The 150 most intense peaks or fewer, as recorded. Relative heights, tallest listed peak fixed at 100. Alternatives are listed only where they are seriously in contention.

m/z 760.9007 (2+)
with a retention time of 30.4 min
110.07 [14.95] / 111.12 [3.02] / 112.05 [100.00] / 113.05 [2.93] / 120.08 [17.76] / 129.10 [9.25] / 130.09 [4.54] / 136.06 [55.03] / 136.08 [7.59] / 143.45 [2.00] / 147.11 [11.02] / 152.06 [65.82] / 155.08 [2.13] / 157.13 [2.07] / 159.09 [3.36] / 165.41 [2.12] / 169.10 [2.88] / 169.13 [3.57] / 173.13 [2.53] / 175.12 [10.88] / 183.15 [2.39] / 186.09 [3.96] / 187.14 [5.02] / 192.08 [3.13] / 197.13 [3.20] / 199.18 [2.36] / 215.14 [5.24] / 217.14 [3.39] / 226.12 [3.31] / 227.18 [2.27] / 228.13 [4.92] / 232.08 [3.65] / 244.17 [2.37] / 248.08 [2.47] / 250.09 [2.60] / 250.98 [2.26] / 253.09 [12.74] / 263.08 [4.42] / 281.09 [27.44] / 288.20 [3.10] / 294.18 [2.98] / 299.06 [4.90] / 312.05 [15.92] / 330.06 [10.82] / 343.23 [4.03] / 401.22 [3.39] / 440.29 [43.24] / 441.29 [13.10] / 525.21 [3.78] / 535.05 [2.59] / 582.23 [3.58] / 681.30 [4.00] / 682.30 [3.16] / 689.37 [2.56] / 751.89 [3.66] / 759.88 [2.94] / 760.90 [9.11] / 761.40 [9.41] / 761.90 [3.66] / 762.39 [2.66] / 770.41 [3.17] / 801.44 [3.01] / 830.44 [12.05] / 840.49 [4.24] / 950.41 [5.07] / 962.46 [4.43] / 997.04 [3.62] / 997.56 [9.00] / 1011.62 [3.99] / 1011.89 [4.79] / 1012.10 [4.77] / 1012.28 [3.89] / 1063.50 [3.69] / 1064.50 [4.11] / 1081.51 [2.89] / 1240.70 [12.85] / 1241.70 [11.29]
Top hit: (+27.99)-DHPFGVWTLPPVK
Assignment confidence: toss-up, 60%
What each peak is: 110.07 imm(H), 120.08 imm(F), 129.10 y1-H2O, 130.09 y1-NH3, 147.11 y1, 159.09 imm(W), 253.09 a2, 263.08 b2-H2O, 281.09 b2, 294.18 internal PPV, 343.23 y3, 401.22 internal WTL, 440.29 y4, 441.29 y4 iso1, 525.21 b4, 582.23 b5, 681.30 b6, 682.30 b6 iso1, 751.89 parent-H2O 2+, 760.90 parent 2+, 761.40 parent 2+ iso1, 761.90 parent 2+ iso2, 840.49 y7, 950.41 b8-H2O, 1063.50 b9-H2O, 1064.50 b9-H2O iso1, 1081.51 b9, 1240.70 y11, 1241.70 y11 iso1

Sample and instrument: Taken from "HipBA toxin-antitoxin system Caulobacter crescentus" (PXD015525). The sample is from Caulobacter vibrioides NA1000. Cells lysed by pressure disruption, TCA/acetone protein precipitation, Lys-C/trypsin digestion, SCX fractionation, Fe-IMAC phosphopeptide enrichment; nano-LC C18 reversed phase, Q Exactive data-dependent MS/MS, positive mode. Sample conditions: strain: NA1000; material: cells; genotype: wild type; time: exponential phase; medium: PYE; extract: SCX fraction, IMAC phosphopeptide enrichment. Protein digestion was performed with trypsin. Fragmentation: HCD; instrument: Q Exactive.